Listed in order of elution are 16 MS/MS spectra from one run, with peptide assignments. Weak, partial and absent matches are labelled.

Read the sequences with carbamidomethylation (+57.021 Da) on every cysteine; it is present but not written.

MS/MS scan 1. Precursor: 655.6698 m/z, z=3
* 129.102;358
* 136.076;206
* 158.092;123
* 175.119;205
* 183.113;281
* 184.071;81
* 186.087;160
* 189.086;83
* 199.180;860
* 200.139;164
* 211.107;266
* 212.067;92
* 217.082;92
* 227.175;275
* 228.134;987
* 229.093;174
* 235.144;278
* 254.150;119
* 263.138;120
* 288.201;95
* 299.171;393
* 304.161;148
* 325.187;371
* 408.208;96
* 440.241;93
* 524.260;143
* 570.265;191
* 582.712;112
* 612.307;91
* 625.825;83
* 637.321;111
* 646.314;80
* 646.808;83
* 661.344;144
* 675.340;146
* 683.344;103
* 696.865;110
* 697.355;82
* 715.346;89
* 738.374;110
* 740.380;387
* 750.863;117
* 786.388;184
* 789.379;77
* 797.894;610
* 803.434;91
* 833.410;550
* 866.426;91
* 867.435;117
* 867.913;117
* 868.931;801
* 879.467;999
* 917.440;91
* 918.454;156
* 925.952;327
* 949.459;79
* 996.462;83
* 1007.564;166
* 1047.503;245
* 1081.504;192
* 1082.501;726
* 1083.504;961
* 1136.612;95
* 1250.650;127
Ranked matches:
#1 LNAADSAANEKPVIHEER selected as M+1 0.99
Fragment ions:
| m/z | ion |
|---|---|
| 158.092 | y1-NH3 |
| 175.119 | y1 |
| 186.087 | internal NA |
| 200.139 | a2 |
| 211.107 | b2-NH3 |
| 228.134 | b2 |
| 299.171 | b3 |
| 304.161 | y2 |
| 440.241 | y7++ |
| 570.265 | y4 |
| 625.825 | y10++ |
| 661.344 | y11++ |
| 683.344 | y5 |
| 696.865 | y12++ |
| 740.380 | y13++ |
| 789.379 | y14-NH3++ |
| 797.894 | y14++ |
| 833.410 | y15++ |
| 868.931 | y16++ |
| 879.467 | y7 |
| 917.440 | y17-NH3++ |
| 925.952 | y17++ |
| 1007.564 | y8 |
| 1136.612 | y9 |
| 1250.650 | y10 |

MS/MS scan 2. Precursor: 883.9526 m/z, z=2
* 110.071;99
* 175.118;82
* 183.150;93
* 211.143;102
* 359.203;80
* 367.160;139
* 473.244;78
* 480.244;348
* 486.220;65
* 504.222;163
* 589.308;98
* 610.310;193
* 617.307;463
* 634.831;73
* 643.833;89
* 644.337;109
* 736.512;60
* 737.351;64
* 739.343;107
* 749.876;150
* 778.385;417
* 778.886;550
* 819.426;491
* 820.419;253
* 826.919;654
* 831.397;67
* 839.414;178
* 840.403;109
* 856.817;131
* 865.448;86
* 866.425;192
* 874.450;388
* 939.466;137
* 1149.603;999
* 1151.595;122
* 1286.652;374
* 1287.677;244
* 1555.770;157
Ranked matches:
#1 IPGPDHPITVEHNPSR selected as M+1 0.99
Fragment ions:
| m/z | ion |
|---|---|
| 110.071 | immonium H |
| 175.118 | y1 |
| 183.150 | a2 |
| 211.143 | b2 |
| 359.203 | y3 |
| 367.160 | internal PGPD |
| 473.244 | y4 |
| 480.244 | b5 |
| 504.222 | internal PGPDH |
| 589.308 | a6 |
| 610.310 | y5 |
| 617.307 | b6 |
| 634.831 | y11-H2O++ |
| 643.833 | y11++ |
| 644.337 | y11++ 13C |
| 739.343 | y6 |
| 749.876 | y13++ |
| 778.385 | y14++ |
| 778.886 | y14++ 13C |
| 820.419 | y7-H2O |
| 826.919 | y15++ |
| 874.450 | prec-H2O++ |
| 939.466 | y8 |
| 1149.603 | y10 |
| 1286.652 | y11 |
| 1555.770 | y14 |

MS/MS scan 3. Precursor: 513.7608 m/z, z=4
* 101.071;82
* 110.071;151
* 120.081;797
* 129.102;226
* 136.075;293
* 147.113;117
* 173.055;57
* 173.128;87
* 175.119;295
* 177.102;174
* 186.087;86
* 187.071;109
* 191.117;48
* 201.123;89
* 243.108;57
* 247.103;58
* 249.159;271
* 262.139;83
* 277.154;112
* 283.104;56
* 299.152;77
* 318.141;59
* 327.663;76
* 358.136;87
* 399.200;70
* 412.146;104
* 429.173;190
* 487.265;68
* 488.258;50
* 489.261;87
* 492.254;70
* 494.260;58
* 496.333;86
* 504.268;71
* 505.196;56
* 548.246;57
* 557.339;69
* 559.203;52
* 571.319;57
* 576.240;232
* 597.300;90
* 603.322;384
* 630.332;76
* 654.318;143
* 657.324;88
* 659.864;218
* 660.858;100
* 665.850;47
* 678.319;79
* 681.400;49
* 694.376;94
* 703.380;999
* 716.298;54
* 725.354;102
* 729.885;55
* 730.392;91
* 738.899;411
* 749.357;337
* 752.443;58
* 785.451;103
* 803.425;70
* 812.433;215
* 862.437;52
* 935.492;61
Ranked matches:
#1 AN(+0.98)GGQFASINRPIAGPTHDK 0.90
Fragment ions:
| m/z | ion |
|---|---|
| 101.071 | immonium Q |
| 110.071 | immonium H |
| 120.081 | immonium F |
| 129.102 | y1-H2O |
| 147.113 | y1 |
| 173.055 | internal N(+0.98)G |
| 173.128 | internal SI-CO |
| 186.087 | internal GQ |
| 187.071 | b2 |
| 201.123 | internal SI |
| 243.108 | internal GGQ |
| 262.139 | y2 |
| 283.104 | b4-H2O |
| 299.152 | y5++ |
| 327.663 | y6++ |
| 358.136 | internal N(+0.98)GGQ |
| 399.200 | y3 |
| 412.146 | b5-NH3 |
| 429.173 | b5 |
| 548.246 | a6 |
| 576.240 | b6 |
| 597.300 | y5 |
| 603.322 | y11++ |
| 654.318 | y6 |
| 659.864 | y12++ |
| 694.376 | y13-H2O++ |
| 703.380 | y13++ |
| 716.298 | b8-H2O |
| 725.354 | y7 |
| 730.392 | y14-NH3++ |
| 738.899 | y14++ |
| 803.425 | y15-H2O++ |
| 812.433 | y15++ |
| 935.492 | y9 |

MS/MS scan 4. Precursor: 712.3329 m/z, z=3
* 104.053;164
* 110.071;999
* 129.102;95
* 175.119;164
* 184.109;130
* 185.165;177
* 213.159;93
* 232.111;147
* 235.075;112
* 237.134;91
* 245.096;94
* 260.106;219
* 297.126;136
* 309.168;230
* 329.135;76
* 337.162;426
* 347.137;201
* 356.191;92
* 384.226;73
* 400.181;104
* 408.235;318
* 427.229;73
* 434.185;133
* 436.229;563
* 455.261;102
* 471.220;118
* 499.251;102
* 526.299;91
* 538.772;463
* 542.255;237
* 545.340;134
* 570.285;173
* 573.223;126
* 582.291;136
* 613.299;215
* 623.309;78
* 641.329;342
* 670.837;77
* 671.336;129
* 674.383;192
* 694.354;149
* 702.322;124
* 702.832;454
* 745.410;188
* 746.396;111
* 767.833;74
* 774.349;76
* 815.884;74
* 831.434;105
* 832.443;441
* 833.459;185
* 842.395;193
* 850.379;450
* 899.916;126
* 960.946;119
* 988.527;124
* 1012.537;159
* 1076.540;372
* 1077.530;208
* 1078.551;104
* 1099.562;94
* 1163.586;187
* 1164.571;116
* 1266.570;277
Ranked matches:
#1 GAAHVPNEDAERNPATAHMF 0.90
Fragment ions:
| m/z | ion |
|---|---|
| 104.053 | immonium M |
| 110.071 | immonium H |
| 297.126 | y2 |
| 309.168 | a4 |
| 337.162 | b4 |
| 408.235 | a5 |
| 434.185 | y3 |
| 436.229 | b5 |
| 815.884 | b16++ |
| 842.395 | b17-H2O++ |
| 850.379 | y15++ |
| 899.916 | y16++ |

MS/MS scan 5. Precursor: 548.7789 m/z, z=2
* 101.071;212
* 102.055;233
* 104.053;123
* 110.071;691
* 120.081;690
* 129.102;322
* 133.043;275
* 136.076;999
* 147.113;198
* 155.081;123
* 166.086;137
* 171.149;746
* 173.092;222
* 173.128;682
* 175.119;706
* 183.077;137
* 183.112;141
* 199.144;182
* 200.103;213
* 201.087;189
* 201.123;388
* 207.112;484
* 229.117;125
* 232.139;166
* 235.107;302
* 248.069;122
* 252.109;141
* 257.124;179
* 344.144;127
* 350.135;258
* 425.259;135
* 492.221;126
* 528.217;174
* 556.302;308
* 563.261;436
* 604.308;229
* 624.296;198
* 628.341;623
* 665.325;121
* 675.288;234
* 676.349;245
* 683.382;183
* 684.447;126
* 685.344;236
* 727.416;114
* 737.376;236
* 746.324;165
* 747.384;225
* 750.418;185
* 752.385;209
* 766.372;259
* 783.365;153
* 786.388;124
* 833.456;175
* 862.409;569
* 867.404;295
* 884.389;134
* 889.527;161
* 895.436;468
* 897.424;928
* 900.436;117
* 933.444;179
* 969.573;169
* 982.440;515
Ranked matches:
#1 VVCINDTFK selected as M+1 0.65
#2 other 0.35
Fragment ions:
| m/z | ion |
|---|---|
| 120.081 | immonium F |
| 129.102 | y1-H2O |
| 133.043 | immonium C(cam) |
| 147.113 | y1 |
| 171.149 | a2 |
| 199.144 | b2 |
| 624.296 | y5 |
| 737.376 | y6 |
| 897.424 | y7 |

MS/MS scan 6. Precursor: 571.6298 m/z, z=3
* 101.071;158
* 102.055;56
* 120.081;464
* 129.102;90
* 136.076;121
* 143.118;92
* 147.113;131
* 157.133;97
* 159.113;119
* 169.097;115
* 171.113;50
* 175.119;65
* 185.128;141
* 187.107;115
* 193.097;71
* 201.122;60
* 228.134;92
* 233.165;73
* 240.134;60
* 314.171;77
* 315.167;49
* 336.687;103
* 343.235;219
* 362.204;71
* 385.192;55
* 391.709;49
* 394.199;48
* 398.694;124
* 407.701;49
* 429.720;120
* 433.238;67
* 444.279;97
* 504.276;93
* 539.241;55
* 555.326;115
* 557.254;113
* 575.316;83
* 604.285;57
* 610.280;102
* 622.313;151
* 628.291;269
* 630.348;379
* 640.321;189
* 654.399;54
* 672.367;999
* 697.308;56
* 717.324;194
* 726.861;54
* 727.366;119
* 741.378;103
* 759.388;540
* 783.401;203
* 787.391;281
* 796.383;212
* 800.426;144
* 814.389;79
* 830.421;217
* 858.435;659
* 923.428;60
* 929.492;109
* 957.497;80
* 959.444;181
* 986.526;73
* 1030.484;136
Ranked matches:
#1 PETASAAVSVQPAAASGAK 0.99
Fragment ions:
| m/z | ion |
|---|---|
| 101.071 | immonium Q |
| 102.055 | immonium E |
| 129.102 | y1-H2O |
| 147.113 | y1 |
| 201.122 | y2-NH3 |
| 240.134 | internal PAA |
| 315.167 | internal SVQ |
| 336.687 | y8++ |
| 362.204 | y4 |
| 391.709 | y9-H2O++ |
| 433.238 | y5 |
| 504.276 | y6 |
| 539.241 | b6-H2O |
| 557.254 | b6 |
| 575.316 | y7 |
| 610.280 | b7-H2O |
| 628.291 | b7 |
| 672.367 | y8 |
| 727.366 | b8 |
| 783.401 | y9-NH3 |
| 796.383 | b9-H2O |
| 800.426 | y9 |
| 814.389 | b9 |
| 986.526 | y11 |

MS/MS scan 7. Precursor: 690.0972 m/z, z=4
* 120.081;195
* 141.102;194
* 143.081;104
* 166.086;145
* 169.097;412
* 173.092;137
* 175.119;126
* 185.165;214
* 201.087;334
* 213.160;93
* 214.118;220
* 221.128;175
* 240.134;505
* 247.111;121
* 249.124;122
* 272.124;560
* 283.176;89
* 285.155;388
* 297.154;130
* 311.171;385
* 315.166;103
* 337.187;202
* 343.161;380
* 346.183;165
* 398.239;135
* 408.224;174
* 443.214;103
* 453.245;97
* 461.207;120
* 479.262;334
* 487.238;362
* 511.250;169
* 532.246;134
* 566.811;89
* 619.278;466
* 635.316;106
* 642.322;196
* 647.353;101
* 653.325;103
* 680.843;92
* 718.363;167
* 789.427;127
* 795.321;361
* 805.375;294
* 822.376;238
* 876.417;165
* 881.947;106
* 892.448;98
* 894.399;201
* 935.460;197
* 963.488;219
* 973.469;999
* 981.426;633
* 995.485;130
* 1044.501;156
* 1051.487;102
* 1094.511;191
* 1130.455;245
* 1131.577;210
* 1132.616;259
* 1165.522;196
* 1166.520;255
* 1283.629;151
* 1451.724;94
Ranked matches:
#1 AEAAPAPAQSTPAAAPAPAAAPASVSADGNR selected as M+1 0.99
Fragment ions:
| m/z | ion |
|---|---|
| 173.092 | a2 |
| 175.119 | y1 |
| 201.087 | b2 |
| 214.118 | internal AAA |
| 240.134 | internal AAP |
| 272.124 | b3 |
| 297.154 | internal PAQ |
| 311.171 | internal AAPA |
| 315.166 | a4 |
| 337.187 | internal APAP |
| 343.161 | b4 |
| 346.183 | y3 |
| 408.224 | internal PAAAP |
| 461.207 | y4 |
| 479.262 | internal PAAAPA |
| 487.238 | y10++ |
| 511.250 | b6 |
| 532.246 | y5 |
| 619.278 | y6 |
| 642.322 | y14++ |
| 805.375 | y8 |
| 876.417 | y9 |
| 973.469 | y10 |
| 995.485 | b11 |
| 1044.501 | y11 |
| 1283.629 | y14 |
| 1451.724 | y16 |

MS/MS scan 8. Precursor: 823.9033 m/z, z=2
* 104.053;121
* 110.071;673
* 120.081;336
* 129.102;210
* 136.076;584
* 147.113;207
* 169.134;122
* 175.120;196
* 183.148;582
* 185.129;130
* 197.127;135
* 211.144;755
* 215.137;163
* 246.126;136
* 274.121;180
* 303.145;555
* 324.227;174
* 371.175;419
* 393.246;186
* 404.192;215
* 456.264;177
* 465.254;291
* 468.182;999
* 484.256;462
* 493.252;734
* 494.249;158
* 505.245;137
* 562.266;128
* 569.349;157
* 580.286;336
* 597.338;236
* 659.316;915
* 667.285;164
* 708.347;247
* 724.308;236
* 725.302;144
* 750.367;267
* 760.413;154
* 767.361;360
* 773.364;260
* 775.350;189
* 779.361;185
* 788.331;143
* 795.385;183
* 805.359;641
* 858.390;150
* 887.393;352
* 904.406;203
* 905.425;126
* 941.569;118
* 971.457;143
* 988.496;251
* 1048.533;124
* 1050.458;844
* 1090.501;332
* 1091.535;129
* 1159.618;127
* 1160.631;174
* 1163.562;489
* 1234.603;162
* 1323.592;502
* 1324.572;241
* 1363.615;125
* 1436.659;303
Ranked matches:
#1 LPLCIYNNPGTTHF 0.99
Fragment ions:
| m/z | ion |
|---|---|
| 110.071 | immonium H |
| 120.081 | immonium F |
| 136.076 | immonium Y |
| 183.148 | a2 |
| 211.144 | b2 |
| 246.126 | internal LC-CO |
| 274.121 | internal LC |
| 303.145 | y2 |
| 324.227 | b3 |
| 371.175 | internal PLC |
| 404.192 | y3 |
| 456.264 | a4 |
| 484.256 | b4 |
| 505.245 | y4 |
| 562.266 | y5 |
| 569.349 | a5 |
| 597.338 | b5 |
| 659.316 | y6 |
| 760.413 | b6 |
| 767.361 | y13++ |
| 773.364 | y7 |
| 887.393 | y8 |
| 971.457 | b8-NH3 |
| 988.496 | b8 |
| 1050.458 | y9 |
| 1163.562 | y10 |
| 1323.592 | y11 |
| 1436.659 | y12 |

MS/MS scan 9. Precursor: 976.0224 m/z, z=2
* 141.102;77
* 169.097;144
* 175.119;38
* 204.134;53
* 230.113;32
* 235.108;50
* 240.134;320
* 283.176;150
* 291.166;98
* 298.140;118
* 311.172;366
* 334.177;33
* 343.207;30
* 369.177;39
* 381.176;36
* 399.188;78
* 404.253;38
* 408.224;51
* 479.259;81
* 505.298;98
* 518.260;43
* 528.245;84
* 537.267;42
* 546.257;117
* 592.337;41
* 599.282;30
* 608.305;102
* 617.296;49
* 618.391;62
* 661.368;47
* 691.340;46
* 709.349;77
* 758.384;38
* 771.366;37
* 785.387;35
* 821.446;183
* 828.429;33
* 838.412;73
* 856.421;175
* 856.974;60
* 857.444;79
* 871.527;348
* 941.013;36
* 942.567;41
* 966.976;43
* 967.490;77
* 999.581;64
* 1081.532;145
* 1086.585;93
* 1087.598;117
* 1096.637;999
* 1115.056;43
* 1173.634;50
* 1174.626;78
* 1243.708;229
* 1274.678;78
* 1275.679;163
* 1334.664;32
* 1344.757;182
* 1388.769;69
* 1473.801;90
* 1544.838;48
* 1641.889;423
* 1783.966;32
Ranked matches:
#1 SFVTQITSPTYATPLPAR selected as M+1 0.55
#2 other 0.45
Fragment ions:
| m/z | ion |
|---|---|
| 175.119 | y1 |
| 235.108 | b2 |
| 334.177 | b3 |
| 343.207 | y3 |
| 546.257 | b5-NH3 |
| 1086.585 | y10 |
| 1173.634 | y11 |
| 1274.678 | y12 |
| 1275.679 | y12 13C |

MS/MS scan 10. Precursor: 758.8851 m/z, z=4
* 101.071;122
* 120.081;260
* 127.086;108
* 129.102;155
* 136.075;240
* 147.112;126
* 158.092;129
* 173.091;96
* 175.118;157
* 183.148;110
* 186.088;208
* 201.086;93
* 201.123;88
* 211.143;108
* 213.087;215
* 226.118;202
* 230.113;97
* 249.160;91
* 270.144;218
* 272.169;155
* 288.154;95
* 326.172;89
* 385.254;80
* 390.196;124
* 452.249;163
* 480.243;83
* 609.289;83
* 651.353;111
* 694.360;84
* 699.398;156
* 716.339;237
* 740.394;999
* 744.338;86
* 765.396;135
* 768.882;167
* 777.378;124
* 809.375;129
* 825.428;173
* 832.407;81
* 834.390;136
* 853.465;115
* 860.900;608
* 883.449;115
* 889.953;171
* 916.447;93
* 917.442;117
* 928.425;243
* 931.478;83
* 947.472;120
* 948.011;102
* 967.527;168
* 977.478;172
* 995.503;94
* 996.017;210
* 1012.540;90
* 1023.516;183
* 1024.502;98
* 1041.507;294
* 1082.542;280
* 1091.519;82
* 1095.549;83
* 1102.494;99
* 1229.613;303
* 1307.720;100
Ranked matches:
#1 KNYFYPDLPQGYQISQFKDPIVGEGK selected as M+1 0.90
Fragment ions:
| m/z | ion |
|---|---|
| 101.071 | immonium Q |
| 120.081 | immonium F |
| 129.102 | y1-H2O |
| 136.075 | immonium Y |
| 147.112 | y1 |
| 226.118 | b2-NH3 |
| 326.172 | internal PDL |
| 390.196 | y4 |
| 699.398 | y7 |
| 716.339 | b5 |
| 740.394 | y20+++ |
| 883.449 | y16++ |
| 928.425 | b7 |
| 947.472 | y17++ |
| 996.017 | y18++ |
| 1041.507 | b8 |

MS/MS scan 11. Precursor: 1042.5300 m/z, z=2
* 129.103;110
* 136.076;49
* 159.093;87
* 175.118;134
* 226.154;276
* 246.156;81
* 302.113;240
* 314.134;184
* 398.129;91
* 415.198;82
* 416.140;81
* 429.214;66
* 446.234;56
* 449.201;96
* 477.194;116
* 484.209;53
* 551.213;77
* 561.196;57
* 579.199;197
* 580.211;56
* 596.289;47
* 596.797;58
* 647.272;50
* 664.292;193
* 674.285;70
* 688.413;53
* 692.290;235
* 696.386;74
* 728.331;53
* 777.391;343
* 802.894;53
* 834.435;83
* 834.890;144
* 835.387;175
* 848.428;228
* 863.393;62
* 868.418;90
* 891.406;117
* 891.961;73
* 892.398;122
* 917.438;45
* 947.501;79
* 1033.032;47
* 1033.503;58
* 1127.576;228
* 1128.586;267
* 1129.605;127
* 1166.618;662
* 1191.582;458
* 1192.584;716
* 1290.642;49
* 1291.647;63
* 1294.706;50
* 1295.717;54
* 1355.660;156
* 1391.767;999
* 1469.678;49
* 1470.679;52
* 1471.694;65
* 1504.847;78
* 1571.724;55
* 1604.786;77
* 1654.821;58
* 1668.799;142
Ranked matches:
#1 AGGDDYLPKPYAFSELLAR selected as M+1 0.90
Fragment ions:
| m/z | ion |
|---|---|
| 136.076 | immonium Y |
| 175.118 | y1 |
| 246.156 | y2 |
| 398.129 | b5-H2O |
| 416.140 | b5 |
| 561.196 | b6-H2O |
| 579.199 | b6 |
| 664.292 | a7 |
| 692.290 | b7 |
| 696.386 | y12++ |
| 917.438 | b9 |
| 1166.618 | y10 |
| 1294.706 | y11 |
| 1295.717 | y11 13C |
| 1391.767 | y12 |
| 1504.847 | y13 |

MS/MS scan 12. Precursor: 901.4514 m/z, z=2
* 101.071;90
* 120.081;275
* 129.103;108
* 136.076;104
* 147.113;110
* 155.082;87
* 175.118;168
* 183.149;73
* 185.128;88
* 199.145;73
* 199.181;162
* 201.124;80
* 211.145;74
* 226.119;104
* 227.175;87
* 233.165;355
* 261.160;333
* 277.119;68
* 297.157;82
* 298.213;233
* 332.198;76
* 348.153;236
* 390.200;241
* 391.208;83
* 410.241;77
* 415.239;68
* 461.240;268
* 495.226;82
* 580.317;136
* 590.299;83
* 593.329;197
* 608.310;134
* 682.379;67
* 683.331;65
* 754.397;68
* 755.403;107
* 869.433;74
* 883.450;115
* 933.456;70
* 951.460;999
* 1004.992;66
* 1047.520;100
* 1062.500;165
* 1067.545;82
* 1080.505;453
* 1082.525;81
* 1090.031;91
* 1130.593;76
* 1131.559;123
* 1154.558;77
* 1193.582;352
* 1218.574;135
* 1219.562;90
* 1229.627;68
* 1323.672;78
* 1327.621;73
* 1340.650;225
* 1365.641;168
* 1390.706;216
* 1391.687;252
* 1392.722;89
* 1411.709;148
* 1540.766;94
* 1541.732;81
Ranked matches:
#1 IFEAFLEPTCPYSVK selected as M+1 0.99
Fragment ions:
| m/z | ion |
|---|---|
| 120.081 | immonium F |
| 129.103 | y1-H2O |
| 136.076 | immonium Y |
| 147.113 | y1 |
| 233.165 | a2 |
| 261.160 | b2 |
| 277.119 | internal FE |
| 332.198 | internal AFL |
| 348.153 | internal FEA |
| 390.200 | b3 |
| 461.240 | b4 |
| 495.226 | internal FEAF |
| 580.317 | a5 |
| 590.299 | b5-H2O |
| 593.329 | y5 |
| 608.310 | b5 |
| 933.456 | y8-H2O |
| 951.460 | y8 |
| 1062.500 | y9-H2O |
| 1080.505 | y9 |
| 1193.582 | y10 |
| 1340.650 | y11 |
| 1411.709 | y12 |

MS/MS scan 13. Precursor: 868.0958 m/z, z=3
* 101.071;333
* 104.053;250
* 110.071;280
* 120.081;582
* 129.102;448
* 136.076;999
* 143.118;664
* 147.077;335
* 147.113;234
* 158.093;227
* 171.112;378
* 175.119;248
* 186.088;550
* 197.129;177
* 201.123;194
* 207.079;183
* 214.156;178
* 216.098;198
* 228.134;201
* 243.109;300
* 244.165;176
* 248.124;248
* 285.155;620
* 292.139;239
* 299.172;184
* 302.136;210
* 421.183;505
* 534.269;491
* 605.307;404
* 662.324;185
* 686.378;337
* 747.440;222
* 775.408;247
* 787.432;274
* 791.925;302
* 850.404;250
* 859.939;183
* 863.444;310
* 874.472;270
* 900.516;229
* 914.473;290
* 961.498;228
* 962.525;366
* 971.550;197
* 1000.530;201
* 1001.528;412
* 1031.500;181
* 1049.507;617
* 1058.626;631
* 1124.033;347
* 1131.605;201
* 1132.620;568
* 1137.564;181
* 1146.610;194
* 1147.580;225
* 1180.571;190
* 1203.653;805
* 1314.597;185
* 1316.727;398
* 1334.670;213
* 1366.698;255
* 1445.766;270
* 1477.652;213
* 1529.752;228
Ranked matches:
#1 AVNAGEVEGAIIYHYYWFGDQAK selected as M+1 0.60
#2 other 0.40
Fragment ions:
| m/z | ion |
|---|---|
| 101.071 | immonium Q |
| 110.071 | immonium H |
| 120.081 | immonium F |
| 129.102 | y1-H2O |
| 136.076 | immonium Y |
| 143.118 | a2 |
| 147.113 | y1 |
| 171.112 | b2 |
| 201.123 | y2-NH3 |
| 243.109 | internal NAG |
| 285.155 | b3 |
| 1314.597 | y10 |
| 1477.652 | y11 |

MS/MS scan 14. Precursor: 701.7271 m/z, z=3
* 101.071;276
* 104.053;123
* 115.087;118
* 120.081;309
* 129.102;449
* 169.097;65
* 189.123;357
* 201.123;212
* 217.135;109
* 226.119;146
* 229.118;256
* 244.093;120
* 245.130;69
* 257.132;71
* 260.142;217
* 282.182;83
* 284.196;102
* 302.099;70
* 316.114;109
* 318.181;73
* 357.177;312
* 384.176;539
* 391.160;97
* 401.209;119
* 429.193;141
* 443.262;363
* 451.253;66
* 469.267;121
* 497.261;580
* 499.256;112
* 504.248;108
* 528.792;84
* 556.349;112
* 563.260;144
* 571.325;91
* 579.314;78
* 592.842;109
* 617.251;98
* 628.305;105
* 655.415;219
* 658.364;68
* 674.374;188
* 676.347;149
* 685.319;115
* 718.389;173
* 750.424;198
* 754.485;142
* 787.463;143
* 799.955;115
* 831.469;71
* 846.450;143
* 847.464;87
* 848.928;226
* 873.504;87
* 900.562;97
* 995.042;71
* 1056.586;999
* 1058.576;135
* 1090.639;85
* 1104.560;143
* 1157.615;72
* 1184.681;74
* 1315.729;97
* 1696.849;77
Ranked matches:
#1 IDQFVAIMKPLGLIEVCR selected as M+1 0.99
Fragment ions:
| m/z | ion |
|---|---|
| 101.071 | immonium Q |
| 104.053 | immonium M |
| 120.081 | immonium F |
| 201.123 | a2 |
| 229.118 | b2 |
| 284.196 | internal VAI |
| 318.181 | internal FVA |
| 357.177 | b3 |
| 391.160 | internal DQF |
| 504.248 | b4 |
| 528.792 | y9++ |
| 563.260 | y4 |
| 592.842 | y10++ |
| 658.364 | y11++ |
| 676.347 | y5 |
| 750.424 | y13++ |
| 799.955 | y14++ |
| 846.450 | y7 |
| 873.504 | y15++ |
| 995.042 | y17++ |
| 1056.586 | y9 |
| 1184.681 | y10 |
| 1315.729 | y11 |

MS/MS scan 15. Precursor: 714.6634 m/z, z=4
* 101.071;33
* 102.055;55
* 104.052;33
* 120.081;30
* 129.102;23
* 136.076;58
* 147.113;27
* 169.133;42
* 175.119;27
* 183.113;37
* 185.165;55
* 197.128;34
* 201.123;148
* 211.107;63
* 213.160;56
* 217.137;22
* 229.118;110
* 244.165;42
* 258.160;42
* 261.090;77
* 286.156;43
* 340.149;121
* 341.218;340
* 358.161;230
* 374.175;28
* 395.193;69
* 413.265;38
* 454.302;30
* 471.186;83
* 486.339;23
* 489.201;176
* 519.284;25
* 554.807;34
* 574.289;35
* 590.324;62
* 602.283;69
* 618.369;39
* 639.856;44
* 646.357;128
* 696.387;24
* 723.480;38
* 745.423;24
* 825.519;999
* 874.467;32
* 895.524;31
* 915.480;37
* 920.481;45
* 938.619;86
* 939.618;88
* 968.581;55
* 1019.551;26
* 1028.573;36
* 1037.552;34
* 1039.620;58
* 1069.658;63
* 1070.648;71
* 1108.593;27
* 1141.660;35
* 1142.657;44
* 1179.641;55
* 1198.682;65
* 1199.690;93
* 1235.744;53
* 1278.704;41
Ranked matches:
#1 IVTLHDASTVAAVIVEPVAGSTGVLIPPK selected as M+1 0.99
Fragment ions:
| m/z | ion |
|---|---|
| 102.055 | immonium E |
| 129.102 | y1-H2O |
| 147.113 | y1 |
| 185.165 | a2 |
| 213.160 | b2 |
| 244.165 | y2 |
| 341.218 | y3 |
| 454.302 | y4 |
| 519.284 | b10++ |
| 554.807 | b11++ |
| 590.324 | b12++ |
| 618.369 | y13++ |
| 639.856 | b13++ |
| 696.387 | b14++ |
| 723.480 | y7 |
| 920.481 | b9-H2O |
| 968.581 | y10 |
| 1019.551 | b10-H2O |
| 1037.552 | b10 |
| 1039.620 | y11 |
| 1108.593 | b11 |
| 1179.641 | b12 |
| 1235.744 | y13 |
| 1278.704 | b13 |

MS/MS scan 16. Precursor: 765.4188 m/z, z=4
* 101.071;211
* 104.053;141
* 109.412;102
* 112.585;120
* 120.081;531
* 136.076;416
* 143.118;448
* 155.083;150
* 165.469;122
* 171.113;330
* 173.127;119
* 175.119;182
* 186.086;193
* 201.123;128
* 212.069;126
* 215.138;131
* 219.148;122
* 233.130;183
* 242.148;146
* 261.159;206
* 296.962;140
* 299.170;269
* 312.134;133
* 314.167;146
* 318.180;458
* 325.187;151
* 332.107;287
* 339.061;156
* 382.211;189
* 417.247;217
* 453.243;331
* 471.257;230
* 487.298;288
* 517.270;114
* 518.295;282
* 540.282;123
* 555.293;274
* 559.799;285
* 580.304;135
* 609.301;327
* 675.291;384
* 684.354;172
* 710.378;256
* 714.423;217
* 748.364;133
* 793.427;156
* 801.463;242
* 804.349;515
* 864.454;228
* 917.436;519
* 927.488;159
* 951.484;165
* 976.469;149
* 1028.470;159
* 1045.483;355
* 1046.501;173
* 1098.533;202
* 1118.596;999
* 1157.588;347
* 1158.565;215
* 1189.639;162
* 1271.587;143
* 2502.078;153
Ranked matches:
#1 GIFVTPSDSLAILAANANLAPGYSGGLAGIAR selected as M+1 0.85
#2 other 0.15
Fragment ions:
| m/z | ion |
|---|---|
| 120.081 | immonium F |
| 136.076 | immonium Y |
| 143.118 | a2 |
| 171.113 | b2 |
| 175.119 | y1 |
| 242.148 | internal GLA |
| 299.170 | internal ANL |
| 318.180 | b3 |
| 417.247 | b4 |
| 487.298 | y5 |
| 518.295 | b5 |
| 559.799 | y12++ |
| 714.423 | y8 |
| 801.463 | y9 |
| 1118.596 | y12 |
| 1189.639 | y13 |

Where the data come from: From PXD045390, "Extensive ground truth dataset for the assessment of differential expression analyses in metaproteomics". Proteins were proteolysed with trypsin. Peptides were fragmented with HCD and the spectra were recorded on Orbitrap Exploris 480.